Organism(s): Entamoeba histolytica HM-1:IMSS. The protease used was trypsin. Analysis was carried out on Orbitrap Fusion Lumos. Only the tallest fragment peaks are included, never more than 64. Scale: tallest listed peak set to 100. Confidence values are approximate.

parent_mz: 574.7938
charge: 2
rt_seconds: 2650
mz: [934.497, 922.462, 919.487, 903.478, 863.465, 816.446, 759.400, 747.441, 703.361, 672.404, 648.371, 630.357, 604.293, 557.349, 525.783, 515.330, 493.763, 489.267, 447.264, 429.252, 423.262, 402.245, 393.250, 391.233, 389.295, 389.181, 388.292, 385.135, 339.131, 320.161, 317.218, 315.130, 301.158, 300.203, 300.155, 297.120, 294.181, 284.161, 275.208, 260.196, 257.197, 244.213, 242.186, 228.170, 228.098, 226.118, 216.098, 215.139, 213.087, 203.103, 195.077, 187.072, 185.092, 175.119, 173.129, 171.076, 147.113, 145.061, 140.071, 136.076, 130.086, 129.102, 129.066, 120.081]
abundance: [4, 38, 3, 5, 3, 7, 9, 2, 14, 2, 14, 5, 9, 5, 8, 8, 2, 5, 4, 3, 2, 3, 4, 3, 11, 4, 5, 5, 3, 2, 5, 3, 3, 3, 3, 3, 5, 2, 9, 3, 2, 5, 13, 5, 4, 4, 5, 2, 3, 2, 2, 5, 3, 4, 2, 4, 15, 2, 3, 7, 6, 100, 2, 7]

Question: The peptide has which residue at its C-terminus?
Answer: Lysine, i.e. K.

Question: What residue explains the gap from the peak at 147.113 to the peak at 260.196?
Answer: The difference is 113.083, which corresponds to leucine or isoleucine (L/I), residue mass 113.084.

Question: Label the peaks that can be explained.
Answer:
ion	m/z
y(1)-H2O	129.10
y(1)	147.11
y(7)	703.36
y(2)-H2O	242.19
y(6)	604.29
y(8)	816.45
y(1)-NH3	130.09
y(9)	903.48
y(5)	489.27
y(3)	317.22
b(3)-H2O	228.10
y(2)	260.20
b(4)-H2O	315.13
b(2)	145.06
y(10)-H2O²⁺	493.76

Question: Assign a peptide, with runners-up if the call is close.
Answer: GSTSLVDGDGLK - 0.99

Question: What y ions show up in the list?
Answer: y1, y2, y3, y5, y6, y7, y8 and y9.

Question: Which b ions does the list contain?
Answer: b2.

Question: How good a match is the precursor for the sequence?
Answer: The deviation from the calculated m/z of 574.7933 is +0.8 ppm.